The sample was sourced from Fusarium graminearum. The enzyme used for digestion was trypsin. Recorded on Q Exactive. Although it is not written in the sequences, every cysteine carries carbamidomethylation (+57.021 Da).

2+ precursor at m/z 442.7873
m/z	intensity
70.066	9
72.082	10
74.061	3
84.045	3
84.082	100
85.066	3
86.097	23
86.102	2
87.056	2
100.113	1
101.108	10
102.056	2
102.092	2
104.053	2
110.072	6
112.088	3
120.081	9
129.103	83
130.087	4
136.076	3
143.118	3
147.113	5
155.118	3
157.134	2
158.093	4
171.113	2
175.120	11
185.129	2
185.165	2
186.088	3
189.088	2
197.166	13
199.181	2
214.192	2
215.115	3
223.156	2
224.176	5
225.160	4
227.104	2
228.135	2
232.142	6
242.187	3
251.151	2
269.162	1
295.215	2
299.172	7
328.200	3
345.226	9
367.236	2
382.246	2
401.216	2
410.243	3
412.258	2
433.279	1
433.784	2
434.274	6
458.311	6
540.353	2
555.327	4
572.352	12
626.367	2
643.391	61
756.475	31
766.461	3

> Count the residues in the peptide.
Number of residues: 8.

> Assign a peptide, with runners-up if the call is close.
KLANILGR
Match probability: 99%

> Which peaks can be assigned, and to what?
175.120,y1
232.142,y2
345.226,y3
458.311,y4
572.352,y5
643.391,y6
756.475,y7
242.187,b2
540.353,b5
158.093,y1-NH3
215.115,y2-NH3
328.200,y3-NH3
555.327,y5-NH3
626.367,y6-NH3
224.176,b2-H2O
225.160,b2-NH3
295.215,b3-H2O
410.243,b4-NH3
101.108,a1
214.192,a2
433.784,precursor-H2O²⁺
434.274,precursor-NH3²⁺
143.118,internal-LG-CO
157.134,internal-LA-CO
171.113,internal-LG
185.129,internal-LA
186.088,internal-AN
228.135,internal-NI
299.172,internal-LAN
412.258,internal-LANI
84.082,K-NH3 immonium
86.097,L/I immonium
87.056,N immonium
112.088,R-NH3 immonium

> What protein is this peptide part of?
Ubiquitin-like protease family profile domain-containing protein (FUG_LOCUS89284, A0A4E9DTP9, Gibberella zeae), residues 293 to 300.

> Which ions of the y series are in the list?
y1, y2, y3, y4, y5, y6 and y7.

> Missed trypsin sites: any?
The peptide has 1, after K1.

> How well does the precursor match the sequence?
The error is -0.3 ppm relative to the theoretical m/z of 442.7874.